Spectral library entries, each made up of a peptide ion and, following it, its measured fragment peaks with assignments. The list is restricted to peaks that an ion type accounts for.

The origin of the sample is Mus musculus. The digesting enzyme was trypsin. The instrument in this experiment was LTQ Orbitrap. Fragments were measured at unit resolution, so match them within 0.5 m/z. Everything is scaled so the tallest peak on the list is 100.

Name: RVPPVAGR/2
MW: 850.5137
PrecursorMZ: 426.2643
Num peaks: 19
157.06 12 y1-H2O
175.09 13 y1
215.08 8 y2-NH3
228.19 18 a2
239.10 11 b2-NH3
256.26 15 b2
353.25 5 b3
402.42 8 y4
417.21 40 parent-H2O^2
499.39 12 y5
549.44 30 b5
550.31 9 b5 iso1
596.38 100 y6
597.43 32 y6 iso1
620.30 24 b6
677.40 30 b7
678.47 13 b7 iso1
695.55 48 y7
696.47 24 y7 iso1
Reliability: near certain, 99%

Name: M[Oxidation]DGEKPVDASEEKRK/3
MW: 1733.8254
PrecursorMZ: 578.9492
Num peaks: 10
303.19 13 y2
424.53 73 y7^2
431.44 25 y3
449.11 23 b4
491.86 32 y13^3
531.29 25 y9^2
542.29 20 y4-H2O
560.48 100 y4
736.96 34 y13^2
1029.44 12 b10-NH3
Reliability: near certain, 98%

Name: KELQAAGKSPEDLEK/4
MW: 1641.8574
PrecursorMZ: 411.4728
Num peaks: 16
129.08 2 y1-H2O
250.09 16 b4^2
285.66 16 b5^2
321.10 22 b6^2
358.66 29 y10^3
371.11 9 b3 or y3-H2O
382.33 18 y11^3
499.28 21 b4
500.31 4 b4 iso1
501.87 100 y9^2
504.30 11 y4
505.29 2 y4 iso1
537.32 70 y10^2
570.41 29 b5 or b11^2
572.81 73 y11^2
817.47 2 y7
Reliability: near certain, 99%